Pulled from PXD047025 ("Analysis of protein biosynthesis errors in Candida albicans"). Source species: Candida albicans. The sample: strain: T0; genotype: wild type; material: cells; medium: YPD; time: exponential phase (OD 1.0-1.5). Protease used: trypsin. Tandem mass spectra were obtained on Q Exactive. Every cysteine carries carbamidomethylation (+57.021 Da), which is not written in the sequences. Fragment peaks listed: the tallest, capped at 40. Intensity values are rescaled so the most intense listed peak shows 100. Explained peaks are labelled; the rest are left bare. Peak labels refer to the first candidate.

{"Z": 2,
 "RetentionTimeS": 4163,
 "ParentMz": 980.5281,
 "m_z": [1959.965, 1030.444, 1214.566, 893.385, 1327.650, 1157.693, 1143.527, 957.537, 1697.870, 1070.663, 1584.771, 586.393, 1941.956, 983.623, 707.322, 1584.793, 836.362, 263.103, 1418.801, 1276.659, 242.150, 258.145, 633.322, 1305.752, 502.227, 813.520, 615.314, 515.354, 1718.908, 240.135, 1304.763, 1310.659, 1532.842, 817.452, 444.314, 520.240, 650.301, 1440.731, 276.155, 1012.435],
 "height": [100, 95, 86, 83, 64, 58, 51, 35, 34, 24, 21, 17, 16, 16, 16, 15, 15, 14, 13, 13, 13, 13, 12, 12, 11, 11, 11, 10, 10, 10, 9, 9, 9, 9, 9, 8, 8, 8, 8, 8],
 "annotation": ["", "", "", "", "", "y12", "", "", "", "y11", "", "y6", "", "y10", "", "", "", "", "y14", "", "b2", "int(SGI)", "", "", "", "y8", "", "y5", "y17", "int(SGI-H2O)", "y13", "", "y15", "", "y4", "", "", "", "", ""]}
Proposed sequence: IQGENNFSSGIQVAALALK (confident)
Molecular formula: C86H142N24O28
Calculated mass: 1959.0425 Da
Intensity explained: 23%
Bond coverage: 11 of 18
From protein: Proteasome regulatory particle base subunit (RPN10, Q59X29)
Taxon: Candida albicans
Stretches of unproven order: I1-Q2, G3-E4, G10-I11, Q12-V13, L16-K19